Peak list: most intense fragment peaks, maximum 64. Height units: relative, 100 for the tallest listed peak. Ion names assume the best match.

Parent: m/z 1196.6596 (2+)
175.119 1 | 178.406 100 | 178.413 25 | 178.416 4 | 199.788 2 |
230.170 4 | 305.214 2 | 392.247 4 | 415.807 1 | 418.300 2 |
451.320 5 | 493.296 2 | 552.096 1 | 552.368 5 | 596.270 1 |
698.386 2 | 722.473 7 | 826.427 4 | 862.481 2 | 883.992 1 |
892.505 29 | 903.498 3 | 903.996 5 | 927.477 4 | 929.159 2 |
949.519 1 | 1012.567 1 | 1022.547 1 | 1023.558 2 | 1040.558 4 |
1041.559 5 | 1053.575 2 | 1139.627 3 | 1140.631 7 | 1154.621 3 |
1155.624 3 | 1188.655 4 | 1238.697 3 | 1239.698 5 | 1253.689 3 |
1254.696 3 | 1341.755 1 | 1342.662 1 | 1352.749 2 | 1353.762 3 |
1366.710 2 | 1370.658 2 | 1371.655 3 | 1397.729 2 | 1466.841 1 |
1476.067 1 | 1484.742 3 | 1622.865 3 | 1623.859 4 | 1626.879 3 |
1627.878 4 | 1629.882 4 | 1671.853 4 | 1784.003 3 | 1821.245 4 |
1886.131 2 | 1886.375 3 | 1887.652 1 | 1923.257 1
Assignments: y(1)+ +K(tmtpro) at 451.320, y(2)+ +T at 552.368, y(4)+ +GI at 722.473, y(7)+ +SED at 1053.575, y(8)+ +T at 1154.621, y(9)+ +V at 1253.689, y(10)+ +V at 1352.749, b(1)+ +(tmtpro)-S at 392.247, b(2)+ +T at 493.296, b(5)+ +GFE at 826.427, b(6)+ +T at 927.477, b(7)+ +L at 1040.558, b(8)+ +V at 1139.627, b(9)+ +V at 1238.697, y(6)-NH3+ at 949.519, b(7)-H2O+ at 1022.547, a(7)+ at 1012.567, tag ion at 305.214, b(7)+ iso1 at 1041.559, y(8)+ iso1 at 1155.624, y(9)+ iso1 at 1254.696
Match: (tmtpro)-STGFETLVVTSEDGITK(tmtpro) (confidence 99%)
Intensity explained: 21%; Protein's organism: Homo sapiens; Residues the ladder does not order: G3-E5, S11-D13, G14-I15

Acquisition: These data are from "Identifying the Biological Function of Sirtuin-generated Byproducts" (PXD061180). Species sampled: Homo sapiens. Sample conditions: strain: HCT116; material: cell lysate; extract: soluble fraction after 48-58 °C heat gradient; multiplexed treatments: water control, O-acetyl-ADP-ribose, ADP-ribose, nicotinamide, NAD, AMP (1 mM each). The peptides result from digestion with trypsin. The instrument in this experiment was Orbitrap Fusion Lumos; ions were fragmented by HCD.